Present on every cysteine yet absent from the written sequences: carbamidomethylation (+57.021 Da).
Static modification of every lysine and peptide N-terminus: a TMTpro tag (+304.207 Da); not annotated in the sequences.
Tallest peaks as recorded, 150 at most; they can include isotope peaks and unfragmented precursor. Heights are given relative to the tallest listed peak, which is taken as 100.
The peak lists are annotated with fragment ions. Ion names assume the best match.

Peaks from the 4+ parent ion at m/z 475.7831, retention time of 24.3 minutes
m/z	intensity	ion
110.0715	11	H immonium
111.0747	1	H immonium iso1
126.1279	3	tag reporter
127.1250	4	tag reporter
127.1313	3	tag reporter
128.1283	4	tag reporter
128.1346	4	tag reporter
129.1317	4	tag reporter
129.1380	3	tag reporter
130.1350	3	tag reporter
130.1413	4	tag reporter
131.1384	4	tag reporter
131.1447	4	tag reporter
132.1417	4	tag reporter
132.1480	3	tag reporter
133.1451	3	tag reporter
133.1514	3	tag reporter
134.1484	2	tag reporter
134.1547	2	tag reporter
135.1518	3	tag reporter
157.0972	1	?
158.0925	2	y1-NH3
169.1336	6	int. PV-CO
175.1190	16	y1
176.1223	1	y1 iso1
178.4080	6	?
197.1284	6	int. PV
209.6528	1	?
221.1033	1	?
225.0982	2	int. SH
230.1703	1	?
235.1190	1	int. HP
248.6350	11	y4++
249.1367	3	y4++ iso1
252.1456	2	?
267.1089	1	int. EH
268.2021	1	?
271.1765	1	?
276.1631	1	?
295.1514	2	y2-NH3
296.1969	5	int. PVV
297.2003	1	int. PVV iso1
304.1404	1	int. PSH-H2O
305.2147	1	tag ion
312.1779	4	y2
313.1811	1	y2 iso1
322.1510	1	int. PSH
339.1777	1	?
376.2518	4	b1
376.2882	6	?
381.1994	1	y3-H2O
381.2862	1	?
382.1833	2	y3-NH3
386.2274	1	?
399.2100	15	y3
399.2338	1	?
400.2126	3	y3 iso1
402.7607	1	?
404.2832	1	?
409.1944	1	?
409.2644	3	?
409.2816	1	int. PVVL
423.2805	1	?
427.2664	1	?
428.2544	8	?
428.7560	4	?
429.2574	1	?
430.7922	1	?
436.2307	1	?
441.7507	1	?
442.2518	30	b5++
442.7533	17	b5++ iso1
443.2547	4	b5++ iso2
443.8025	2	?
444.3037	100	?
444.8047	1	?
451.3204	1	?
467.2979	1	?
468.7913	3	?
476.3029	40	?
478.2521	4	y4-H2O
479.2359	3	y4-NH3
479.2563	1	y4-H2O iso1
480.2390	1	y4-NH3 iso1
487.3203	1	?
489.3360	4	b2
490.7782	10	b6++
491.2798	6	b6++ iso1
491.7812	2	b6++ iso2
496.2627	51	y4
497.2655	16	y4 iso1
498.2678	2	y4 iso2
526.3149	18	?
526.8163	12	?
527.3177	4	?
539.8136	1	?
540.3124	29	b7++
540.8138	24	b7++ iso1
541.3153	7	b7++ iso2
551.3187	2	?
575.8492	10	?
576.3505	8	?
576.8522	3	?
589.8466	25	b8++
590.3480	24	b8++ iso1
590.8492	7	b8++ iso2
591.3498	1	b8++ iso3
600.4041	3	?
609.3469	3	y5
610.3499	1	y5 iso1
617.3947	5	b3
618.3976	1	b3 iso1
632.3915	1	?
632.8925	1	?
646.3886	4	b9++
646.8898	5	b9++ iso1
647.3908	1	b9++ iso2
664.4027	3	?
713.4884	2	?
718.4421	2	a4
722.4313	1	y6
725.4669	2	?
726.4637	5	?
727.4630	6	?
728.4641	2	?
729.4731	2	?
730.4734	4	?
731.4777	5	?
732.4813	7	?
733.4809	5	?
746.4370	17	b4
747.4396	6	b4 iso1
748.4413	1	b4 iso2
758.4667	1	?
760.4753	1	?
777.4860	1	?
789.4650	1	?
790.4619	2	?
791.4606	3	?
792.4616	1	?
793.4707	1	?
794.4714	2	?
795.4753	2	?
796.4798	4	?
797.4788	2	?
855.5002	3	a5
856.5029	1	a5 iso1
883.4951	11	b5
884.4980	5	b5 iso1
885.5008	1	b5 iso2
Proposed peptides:
#1 AIQEHPVVLLPSHR (confident)
Chemical formula: C80[13C]7H143N23[15N]2O22
Mass error: +0.9 ppm
Bond coverage: 13 of 13
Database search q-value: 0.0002
Organism: Homo sapiens
Measured neutral mass: 1899.103 Da
Order not shown by the fragments: none

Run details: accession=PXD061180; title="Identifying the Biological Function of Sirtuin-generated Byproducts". Derived from Homo sapiens. Recorded for this sample: strain: HCT116; material: cell lysate; extract: soluble fraction after 48-58 °C heat gradient; multiplexed treatments: water control, O-acetyl-ADP-ribose, ADP-ribose, nicotinamide, NAD, AMP (1 mM each). Enzymatic digestion was performed using trypsin. Instrument: Orbitrap Fusion Lumos, HCD.